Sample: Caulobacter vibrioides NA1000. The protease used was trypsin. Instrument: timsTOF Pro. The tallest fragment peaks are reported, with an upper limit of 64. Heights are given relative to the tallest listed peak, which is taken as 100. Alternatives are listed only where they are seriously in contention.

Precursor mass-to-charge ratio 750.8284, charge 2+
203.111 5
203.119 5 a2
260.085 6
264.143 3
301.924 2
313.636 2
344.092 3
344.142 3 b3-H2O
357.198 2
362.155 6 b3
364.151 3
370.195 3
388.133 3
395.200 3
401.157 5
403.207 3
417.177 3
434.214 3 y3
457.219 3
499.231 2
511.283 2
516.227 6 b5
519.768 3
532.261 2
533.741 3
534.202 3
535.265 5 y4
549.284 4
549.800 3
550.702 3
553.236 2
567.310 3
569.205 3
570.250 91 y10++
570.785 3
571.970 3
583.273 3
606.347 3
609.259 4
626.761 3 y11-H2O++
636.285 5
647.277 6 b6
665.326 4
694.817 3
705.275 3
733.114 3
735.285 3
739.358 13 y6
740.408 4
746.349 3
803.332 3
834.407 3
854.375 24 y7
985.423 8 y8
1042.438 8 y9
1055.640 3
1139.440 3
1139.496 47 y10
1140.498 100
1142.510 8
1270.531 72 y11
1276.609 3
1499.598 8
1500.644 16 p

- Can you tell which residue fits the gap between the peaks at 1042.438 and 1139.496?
  Gap of 97.058 observed, consistent with residue mass 97.053 for proline (P).

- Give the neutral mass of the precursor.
  Evaluating 2 × (m/z − 1.00728) gives 1499.642 Da.

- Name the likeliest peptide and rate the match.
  {"VMMPGMDGFTVC(+57.02)R": "secure, 99%"}

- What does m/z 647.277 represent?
  Assignment for m/z 647.277: b6, i.e. the first 6 residues (VMMPGM), charge 1+.